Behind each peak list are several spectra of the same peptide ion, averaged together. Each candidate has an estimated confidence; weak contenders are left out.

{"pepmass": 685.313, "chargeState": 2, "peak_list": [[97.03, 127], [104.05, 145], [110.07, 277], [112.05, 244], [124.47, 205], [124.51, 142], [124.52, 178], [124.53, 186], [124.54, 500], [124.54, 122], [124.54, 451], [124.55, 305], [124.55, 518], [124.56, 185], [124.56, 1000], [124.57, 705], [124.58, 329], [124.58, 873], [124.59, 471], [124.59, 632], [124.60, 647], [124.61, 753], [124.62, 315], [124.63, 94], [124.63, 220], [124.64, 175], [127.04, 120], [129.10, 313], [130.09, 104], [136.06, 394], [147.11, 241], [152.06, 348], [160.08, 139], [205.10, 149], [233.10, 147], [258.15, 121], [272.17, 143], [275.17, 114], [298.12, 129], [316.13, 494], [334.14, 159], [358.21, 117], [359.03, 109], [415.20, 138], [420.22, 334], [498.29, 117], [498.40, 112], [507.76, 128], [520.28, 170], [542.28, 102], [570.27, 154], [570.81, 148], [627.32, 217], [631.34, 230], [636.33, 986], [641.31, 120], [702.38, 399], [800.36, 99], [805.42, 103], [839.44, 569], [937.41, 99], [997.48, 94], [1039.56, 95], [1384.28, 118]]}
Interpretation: MTTVHATTAT(+79.97)QK, tentative or MTTVHAT(+79.97)TATQK, speculative or MTTVHATT(+79.97)ATQK, speculative
Protein: Glyceraldehyde-3-phosphate dehydrogenase A (gapA, P0A9B2)
Species: Escherichia coli
Marked peaks for the first candidate:
immonium M 104.05
immonium H 110.07
y1-18 129.10
y1-17 130.09
y1 147.11
a2 205.10
b2 233.10
y2-17 258.15
y2 275.17
b3-18 316.13
b3 334.14
y3-98 358.21
b4-18 415.20
y8-98^2 420.22
y10-98^2 520.28
a5 542.28
b5 570.27
y11-98^2 570.81
y6-98 631.34
precursor-98^2 636.33
b6 641.31
y7-98 702.38
y7 800.36
y8-98 839.44
y8 937.41
b10-98 997.48
y10-98 1039.56

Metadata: Taxon: Escherichia coli. The technique used to fragment the peptides was HCD.